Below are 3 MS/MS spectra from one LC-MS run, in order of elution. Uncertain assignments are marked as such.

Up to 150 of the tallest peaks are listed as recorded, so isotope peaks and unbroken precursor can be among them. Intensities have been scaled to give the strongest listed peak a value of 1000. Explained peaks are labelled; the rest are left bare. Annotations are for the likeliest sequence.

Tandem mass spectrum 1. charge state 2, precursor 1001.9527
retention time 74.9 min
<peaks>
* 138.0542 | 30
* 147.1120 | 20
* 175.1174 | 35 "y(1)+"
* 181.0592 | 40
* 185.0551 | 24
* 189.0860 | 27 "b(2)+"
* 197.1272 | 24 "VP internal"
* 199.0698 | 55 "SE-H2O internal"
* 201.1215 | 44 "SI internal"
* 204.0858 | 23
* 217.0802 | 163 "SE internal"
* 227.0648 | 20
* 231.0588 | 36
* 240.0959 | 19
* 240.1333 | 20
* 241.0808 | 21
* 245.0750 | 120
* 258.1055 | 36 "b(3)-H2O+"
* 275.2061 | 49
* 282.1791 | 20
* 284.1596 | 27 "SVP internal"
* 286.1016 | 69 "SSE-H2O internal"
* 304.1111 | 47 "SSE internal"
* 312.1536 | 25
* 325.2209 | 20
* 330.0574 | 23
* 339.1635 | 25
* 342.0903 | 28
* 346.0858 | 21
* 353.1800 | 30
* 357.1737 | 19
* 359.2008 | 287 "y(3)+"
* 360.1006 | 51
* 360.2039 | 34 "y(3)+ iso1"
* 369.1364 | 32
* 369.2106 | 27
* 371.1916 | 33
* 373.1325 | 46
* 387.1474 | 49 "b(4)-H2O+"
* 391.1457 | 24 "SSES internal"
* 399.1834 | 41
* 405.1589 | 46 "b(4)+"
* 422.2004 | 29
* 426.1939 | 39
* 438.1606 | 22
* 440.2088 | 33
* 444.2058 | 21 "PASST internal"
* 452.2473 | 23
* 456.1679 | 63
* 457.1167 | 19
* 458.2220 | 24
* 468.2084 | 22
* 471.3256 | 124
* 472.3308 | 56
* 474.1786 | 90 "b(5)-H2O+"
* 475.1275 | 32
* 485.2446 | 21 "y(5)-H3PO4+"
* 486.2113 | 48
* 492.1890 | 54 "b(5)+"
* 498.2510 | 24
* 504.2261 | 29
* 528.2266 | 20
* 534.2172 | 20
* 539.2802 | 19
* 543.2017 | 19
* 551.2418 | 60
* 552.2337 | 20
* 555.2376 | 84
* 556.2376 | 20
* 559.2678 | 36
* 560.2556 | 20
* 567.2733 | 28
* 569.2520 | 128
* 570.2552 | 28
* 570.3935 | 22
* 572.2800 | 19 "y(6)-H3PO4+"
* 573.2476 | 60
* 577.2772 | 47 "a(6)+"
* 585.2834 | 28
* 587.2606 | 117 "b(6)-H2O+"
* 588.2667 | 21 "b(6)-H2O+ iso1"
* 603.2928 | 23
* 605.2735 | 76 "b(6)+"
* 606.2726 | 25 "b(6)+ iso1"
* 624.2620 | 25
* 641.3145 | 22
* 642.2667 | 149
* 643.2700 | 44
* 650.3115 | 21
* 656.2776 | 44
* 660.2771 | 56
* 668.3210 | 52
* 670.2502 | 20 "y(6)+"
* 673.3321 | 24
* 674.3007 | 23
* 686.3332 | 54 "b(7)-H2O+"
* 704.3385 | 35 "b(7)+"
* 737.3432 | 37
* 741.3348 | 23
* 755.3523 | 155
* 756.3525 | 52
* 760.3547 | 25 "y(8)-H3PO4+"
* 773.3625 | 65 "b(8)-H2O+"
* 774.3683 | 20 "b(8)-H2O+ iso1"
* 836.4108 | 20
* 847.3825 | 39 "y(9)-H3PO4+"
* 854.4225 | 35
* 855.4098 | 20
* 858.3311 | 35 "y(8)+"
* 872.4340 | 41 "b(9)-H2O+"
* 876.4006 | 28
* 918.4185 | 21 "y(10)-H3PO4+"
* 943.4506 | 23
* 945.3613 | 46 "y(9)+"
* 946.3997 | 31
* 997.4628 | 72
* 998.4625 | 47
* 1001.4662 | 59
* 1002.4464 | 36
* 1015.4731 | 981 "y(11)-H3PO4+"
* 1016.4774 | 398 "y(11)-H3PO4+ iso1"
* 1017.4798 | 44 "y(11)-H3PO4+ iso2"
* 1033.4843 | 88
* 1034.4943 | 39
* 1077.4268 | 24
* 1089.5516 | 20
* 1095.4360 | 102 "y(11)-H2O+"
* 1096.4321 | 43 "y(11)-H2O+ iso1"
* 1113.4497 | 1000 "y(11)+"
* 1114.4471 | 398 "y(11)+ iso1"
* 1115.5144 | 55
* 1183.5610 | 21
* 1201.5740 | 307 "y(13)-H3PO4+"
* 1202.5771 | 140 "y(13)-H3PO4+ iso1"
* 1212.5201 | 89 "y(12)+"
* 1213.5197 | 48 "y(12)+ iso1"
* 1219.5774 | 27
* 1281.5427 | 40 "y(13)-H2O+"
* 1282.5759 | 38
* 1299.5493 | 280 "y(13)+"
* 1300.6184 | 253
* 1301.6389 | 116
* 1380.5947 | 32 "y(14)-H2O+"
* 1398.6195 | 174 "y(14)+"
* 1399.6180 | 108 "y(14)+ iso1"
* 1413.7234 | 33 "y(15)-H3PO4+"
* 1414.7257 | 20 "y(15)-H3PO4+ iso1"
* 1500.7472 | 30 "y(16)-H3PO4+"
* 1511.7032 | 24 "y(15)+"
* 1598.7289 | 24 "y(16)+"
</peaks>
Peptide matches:
- TSSESIVSVPASSTSGS(ph)PSR (likely, 75%)
- TSSESIVSVPASSTS(ph)GSPSR (long shot, 15%)
- TSSESIVSVPASST(ph)SGSPSR (long shot, 5%)

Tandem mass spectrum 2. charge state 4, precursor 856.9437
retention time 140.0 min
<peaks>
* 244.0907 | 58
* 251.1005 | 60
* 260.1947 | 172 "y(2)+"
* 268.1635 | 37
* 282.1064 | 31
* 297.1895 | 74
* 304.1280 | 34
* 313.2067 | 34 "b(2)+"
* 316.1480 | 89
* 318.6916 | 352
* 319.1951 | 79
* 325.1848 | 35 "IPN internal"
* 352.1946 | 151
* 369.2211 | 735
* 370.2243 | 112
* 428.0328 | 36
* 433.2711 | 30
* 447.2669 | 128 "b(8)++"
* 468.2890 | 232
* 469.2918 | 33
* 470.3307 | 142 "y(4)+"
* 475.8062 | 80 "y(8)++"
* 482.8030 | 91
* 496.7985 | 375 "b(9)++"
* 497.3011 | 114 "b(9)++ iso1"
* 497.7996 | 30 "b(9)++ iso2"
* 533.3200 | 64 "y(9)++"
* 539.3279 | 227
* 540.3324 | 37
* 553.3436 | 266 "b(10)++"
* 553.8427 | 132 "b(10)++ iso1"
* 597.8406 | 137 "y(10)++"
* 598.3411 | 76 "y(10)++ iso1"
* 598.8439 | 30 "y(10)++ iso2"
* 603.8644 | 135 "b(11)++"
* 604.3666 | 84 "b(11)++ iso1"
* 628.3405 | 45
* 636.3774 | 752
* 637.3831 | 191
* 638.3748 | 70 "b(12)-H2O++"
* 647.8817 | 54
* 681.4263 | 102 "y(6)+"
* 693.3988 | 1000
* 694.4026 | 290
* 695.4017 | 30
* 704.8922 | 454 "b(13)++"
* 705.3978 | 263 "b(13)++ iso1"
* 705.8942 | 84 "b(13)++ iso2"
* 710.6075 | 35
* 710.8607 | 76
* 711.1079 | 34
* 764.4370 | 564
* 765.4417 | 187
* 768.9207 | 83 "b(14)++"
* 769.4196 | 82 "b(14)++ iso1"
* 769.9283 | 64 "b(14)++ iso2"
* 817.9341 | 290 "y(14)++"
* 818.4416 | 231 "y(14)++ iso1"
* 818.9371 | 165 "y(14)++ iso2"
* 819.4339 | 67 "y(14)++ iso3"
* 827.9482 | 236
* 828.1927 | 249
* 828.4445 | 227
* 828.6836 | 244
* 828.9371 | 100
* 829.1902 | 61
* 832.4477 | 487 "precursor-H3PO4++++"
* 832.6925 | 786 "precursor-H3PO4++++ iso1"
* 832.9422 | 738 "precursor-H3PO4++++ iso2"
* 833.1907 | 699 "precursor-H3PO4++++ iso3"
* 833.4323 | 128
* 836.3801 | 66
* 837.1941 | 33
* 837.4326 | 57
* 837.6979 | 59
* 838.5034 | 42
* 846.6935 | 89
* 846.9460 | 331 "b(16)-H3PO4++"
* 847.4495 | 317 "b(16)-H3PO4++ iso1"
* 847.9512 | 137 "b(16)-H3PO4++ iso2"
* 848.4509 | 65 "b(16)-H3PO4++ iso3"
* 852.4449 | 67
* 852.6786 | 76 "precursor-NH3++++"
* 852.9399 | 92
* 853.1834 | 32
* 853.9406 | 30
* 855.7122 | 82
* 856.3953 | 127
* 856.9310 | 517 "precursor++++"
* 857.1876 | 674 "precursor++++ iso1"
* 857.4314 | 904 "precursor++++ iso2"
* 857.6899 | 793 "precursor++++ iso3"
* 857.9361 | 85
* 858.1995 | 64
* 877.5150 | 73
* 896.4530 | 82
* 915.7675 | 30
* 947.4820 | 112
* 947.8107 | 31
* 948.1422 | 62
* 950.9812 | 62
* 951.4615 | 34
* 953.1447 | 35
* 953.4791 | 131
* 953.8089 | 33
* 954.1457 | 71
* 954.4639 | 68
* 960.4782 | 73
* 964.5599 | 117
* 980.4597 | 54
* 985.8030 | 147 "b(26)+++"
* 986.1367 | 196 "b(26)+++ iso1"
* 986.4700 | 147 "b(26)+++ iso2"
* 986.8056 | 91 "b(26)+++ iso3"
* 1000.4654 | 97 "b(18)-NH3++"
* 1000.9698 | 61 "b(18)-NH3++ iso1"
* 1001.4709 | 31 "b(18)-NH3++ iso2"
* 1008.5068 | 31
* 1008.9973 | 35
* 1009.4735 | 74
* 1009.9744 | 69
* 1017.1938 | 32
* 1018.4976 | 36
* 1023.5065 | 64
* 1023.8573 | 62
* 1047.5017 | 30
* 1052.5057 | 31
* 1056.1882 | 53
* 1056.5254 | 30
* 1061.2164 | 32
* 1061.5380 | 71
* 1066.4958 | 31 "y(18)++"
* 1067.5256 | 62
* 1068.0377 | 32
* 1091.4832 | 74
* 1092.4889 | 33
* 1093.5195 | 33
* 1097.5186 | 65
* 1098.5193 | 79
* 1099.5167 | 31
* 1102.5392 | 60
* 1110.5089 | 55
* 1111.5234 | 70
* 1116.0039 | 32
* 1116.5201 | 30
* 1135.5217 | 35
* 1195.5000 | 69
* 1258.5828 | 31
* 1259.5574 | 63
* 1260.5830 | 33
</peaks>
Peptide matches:
- RRPTPATLVLTSDQSS(ph)PEVDEDRIPNPLLK (very likely, 95%)
Molecular formula: C144H243N42O52P
Precursor error: +1.7 ppm
Explained intensity: 52%
Taxon: Rattus norvegicus

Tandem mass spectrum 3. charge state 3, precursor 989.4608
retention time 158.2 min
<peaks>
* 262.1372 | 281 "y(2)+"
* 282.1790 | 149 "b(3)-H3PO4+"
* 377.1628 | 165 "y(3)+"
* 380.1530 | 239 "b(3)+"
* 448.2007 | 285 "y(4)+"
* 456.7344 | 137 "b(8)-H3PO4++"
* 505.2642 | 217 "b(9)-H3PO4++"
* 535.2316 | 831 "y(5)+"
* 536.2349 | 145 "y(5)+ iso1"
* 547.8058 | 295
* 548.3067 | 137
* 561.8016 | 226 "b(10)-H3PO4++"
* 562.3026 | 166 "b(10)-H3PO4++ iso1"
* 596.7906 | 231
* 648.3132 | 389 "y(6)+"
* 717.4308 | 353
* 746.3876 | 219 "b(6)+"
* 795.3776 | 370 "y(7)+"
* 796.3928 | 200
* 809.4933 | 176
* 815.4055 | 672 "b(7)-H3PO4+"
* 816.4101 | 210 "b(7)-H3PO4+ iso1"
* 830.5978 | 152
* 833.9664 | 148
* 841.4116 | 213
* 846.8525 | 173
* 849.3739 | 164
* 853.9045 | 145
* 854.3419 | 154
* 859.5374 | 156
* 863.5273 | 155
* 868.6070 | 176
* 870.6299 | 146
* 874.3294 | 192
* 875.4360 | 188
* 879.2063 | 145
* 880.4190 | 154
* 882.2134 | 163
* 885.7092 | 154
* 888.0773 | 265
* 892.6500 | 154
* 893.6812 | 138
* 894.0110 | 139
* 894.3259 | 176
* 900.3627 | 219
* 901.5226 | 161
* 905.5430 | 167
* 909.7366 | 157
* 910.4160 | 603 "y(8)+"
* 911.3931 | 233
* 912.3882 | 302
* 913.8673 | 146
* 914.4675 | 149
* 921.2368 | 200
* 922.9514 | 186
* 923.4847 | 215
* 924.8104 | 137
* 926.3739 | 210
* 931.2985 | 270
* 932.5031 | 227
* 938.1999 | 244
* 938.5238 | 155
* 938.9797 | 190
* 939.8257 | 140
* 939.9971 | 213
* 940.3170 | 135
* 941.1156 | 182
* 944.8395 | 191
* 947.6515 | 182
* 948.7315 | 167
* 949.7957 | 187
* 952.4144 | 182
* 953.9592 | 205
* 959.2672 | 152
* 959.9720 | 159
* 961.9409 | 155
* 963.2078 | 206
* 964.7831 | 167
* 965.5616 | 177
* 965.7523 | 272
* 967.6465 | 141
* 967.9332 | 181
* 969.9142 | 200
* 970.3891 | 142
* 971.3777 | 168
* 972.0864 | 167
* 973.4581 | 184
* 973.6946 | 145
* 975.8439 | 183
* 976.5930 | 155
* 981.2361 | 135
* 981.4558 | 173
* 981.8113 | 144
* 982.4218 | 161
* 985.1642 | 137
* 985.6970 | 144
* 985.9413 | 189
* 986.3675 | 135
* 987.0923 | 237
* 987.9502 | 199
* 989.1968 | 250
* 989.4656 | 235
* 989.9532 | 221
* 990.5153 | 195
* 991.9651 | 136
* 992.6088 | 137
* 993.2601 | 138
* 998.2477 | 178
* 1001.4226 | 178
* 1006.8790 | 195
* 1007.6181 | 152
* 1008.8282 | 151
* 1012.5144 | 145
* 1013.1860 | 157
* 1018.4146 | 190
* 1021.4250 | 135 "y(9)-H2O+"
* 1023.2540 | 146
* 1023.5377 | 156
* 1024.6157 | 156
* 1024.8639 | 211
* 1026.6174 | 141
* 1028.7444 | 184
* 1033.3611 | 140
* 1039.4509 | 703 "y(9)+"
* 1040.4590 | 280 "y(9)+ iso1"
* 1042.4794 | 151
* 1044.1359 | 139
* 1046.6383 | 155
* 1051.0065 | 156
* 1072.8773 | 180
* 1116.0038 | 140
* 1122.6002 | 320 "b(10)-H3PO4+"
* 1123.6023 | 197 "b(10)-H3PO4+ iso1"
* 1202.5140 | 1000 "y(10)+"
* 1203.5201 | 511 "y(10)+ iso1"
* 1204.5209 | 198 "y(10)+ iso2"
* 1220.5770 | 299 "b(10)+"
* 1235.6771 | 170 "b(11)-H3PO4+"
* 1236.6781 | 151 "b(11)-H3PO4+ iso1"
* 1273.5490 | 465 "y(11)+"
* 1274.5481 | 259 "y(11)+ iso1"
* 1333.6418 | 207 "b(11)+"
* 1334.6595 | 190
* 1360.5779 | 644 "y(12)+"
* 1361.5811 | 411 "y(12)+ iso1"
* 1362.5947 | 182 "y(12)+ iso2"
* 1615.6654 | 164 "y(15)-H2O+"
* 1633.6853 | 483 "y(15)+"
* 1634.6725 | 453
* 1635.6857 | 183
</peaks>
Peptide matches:
- VLS(ph)PLRS(ph)PPLIGSESAYEDFLSADDK (very likely, 90%)
Molecular formula: C125H198N30O49P2
Precursor error: +7.0 ppm
Explained intensity: 37%
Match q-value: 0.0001
Taxon: Rattus norvegicus

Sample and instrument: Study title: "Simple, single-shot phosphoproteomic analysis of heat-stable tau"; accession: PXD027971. The study covers Macaca mulatta and Rattus norvegicus. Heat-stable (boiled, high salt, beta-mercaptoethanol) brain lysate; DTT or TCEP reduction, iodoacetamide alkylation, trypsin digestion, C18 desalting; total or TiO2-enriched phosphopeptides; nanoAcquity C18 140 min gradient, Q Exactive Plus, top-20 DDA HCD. The protease used was trypsin.